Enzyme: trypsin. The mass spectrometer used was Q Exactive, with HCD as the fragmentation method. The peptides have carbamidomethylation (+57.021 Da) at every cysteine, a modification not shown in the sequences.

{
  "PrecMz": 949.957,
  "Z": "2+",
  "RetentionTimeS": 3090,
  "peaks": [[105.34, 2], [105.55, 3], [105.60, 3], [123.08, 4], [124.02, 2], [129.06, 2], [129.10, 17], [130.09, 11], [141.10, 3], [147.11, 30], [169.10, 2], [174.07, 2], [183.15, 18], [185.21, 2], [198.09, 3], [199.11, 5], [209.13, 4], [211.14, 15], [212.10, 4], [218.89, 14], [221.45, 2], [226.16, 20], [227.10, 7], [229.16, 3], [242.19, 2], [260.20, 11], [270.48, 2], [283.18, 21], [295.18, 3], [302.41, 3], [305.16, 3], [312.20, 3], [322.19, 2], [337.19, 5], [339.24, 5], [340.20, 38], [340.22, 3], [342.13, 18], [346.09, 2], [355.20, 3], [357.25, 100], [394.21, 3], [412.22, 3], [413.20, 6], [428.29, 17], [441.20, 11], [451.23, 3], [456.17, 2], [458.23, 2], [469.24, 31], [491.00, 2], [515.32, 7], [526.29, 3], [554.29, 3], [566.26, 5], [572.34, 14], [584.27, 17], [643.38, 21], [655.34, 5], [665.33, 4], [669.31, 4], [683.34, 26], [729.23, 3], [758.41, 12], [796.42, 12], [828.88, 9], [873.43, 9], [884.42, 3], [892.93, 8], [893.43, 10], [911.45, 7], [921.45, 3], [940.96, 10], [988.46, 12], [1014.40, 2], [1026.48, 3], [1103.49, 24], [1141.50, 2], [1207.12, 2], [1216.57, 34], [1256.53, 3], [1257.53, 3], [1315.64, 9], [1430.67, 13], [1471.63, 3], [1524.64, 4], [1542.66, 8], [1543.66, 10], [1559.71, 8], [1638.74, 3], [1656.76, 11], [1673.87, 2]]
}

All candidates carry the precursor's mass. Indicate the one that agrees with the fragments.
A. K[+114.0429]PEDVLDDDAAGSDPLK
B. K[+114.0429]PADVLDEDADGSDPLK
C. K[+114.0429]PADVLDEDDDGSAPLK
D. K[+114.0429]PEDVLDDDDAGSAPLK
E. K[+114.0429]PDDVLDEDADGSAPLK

K[+114.0429]PEDVLDDDDAGSAPLK, labeled D. b and y ions matched: 22 for A, 8 for B, 12 for C, 28 for D and 18 for E.

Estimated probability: 99%
Marked peaks:
- y1-H2O, 129.10
- y1-NH3, 130.09
- int. AP-CO, 141.10
- y1, 147.11
- int. AP, 169.10
- int. PL-CO, 183.15
- int. PE-CO, 199.11
- int. PL, 211.14
- int. PE, 227.10
- y2-H2O, 242.19
- y2, 260.20
- a2, 312.20
- b2-H2O, 322.19
- y3-H2O, 339.24
- b2, 340.20
- y3-NH3, 340.22
- int. PED, 342.13
- int. DDD, 346.09
- y3, 357.25
- y4, 428.29
- int. PEDV, 441.20
- b3-H2O, 451.23
- b3, 469.24
- y5, 515.32
- int. PEDVL, 554.29
- b4-H2O, 566.26
- y6, 572.34
- b4, 584.27
- y7, 643.38
- a5, 655.34
- b5-H2O, 665.33
- int. PEDVLD, 669.31
- b5, 683.34
- y8, 758.41
- b6, 796.42
- y16++, 828.88
- y9, 873.43
- b7-H2O, 893.43
- b7, 911.45
- precursor-H2O++, 940.96
- y10, 988.46
- b8, 1026.48
- y11, 1103.49
- b9, 1141.50
- y12, 1216.57
- b10, 1256.53
- b10 iso1, 1257.53
- y13, 1315.64
- y14, 1430.67
- b13, 1471.63
- b14-H2O, 1524.64
- b14, 1542.66
- b14 iso1, 1543.66
- y15, 1559.71
- y16-H2O, 1638.74
- y16, 1656.76